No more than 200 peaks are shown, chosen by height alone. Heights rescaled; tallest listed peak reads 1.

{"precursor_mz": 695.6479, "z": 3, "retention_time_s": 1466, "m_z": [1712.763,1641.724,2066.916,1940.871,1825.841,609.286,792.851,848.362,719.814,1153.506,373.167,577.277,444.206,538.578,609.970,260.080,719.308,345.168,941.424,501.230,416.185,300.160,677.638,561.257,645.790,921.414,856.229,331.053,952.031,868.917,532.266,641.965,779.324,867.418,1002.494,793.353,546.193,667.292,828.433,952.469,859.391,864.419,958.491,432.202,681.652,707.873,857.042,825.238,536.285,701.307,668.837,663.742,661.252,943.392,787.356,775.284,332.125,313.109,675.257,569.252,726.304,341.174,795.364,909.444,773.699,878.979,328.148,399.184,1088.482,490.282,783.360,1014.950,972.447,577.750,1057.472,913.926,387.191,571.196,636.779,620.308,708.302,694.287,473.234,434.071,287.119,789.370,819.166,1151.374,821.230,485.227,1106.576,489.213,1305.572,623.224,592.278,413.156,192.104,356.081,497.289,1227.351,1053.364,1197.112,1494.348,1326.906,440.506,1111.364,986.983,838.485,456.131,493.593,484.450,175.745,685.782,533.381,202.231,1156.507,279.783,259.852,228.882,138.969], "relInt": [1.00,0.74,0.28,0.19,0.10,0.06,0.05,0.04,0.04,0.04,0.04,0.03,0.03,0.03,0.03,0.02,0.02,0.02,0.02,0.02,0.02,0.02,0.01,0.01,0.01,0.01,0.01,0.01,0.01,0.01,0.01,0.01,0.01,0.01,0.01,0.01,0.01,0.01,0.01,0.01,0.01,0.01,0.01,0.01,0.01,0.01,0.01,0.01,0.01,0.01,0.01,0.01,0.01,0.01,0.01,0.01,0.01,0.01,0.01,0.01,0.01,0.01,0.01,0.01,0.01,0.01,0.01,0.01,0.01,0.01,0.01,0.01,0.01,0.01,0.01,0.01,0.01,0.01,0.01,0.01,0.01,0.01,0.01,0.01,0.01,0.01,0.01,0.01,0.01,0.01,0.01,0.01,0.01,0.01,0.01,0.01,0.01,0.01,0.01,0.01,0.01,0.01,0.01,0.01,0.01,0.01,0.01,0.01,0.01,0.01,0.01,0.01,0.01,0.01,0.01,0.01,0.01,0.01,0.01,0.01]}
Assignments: 787.356 -> y7, 941.424 -> y9 +GP, 1153.506 -> y11 +PD, 645.790 -> y12++ +H, 719.308 -> y13++ +F, 792.851 -> y14++ +F, 1641.724 -> y15 +G, 1712.763 -> y16 +A, 1825.841 -> y17 +L, 609.286 -> y17+++, 1940.871 -> y18 +D, 373.167 -> b4, 444.206 -> b5 +A, 501.230 -> b6 +G, 795.364 -> b8 +FF, 636.779 -> y12-H2O++, 848.362 -> y16-NH3++, 473.234 -> a6, 387.191 -> int SDLA, 432.202 -> int FFH, 793.353 -> y14++ isotope
ID: GSDLAGFFHPDGPEYSSSSK
ID confidence: 0.90
Modified residues: none | Formula: C92H129N23O33 | Theoretical neutral mass: 2083.9123 Da | Intensity explained: 71% | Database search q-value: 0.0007 | Order not shown by the fragments: G1-S2, P10-D11, G12-P13, E14-K20

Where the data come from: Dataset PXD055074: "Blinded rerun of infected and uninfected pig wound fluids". The origin of the sample is Sus scrofa domesticus. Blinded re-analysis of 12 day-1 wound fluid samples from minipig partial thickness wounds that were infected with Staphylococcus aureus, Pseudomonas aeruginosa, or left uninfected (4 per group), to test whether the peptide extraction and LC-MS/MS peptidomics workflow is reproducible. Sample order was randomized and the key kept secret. The sample: material: wound fluid from dressing; time: 24 hours post infection (day 1); extract: endogenous peptides (30 kDa filtrate). Proteolysis was carried out with trypsin. The experiment used timsTOF HT as its mass spectrometer.